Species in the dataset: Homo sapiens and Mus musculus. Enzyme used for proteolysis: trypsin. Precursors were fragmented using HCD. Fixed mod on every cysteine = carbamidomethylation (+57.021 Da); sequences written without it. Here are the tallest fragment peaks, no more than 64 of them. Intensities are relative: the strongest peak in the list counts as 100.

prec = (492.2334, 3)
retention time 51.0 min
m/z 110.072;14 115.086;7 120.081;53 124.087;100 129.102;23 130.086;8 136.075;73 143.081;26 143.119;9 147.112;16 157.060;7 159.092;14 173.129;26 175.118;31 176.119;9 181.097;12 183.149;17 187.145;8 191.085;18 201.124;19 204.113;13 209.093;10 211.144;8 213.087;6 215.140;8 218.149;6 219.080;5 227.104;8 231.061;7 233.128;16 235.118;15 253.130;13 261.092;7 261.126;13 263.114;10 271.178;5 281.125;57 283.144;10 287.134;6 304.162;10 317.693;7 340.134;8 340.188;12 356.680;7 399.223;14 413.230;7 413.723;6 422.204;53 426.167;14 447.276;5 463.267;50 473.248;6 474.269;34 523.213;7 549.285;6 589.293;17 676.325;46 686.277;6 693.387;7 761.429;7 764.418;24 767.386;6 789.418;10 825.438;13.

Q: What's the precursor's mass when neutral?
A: 1473.678 Da, where the mass equals 3 times (m/z − 1.00728).

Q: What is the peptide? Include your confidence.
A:
  FYDPYLSDGIER (confidence 99%)

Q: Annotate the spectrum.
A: y1 175.12 | y2 304.16 | y4 474.27 | y5 589.29 | y6 676.33 | y7 789.42 | b3 426.17 | b4 523.21 | b5 686.28 | y2-NH3 287.13 | a2 283.14 | Imm-F 120.08 | Imm-Y 136.08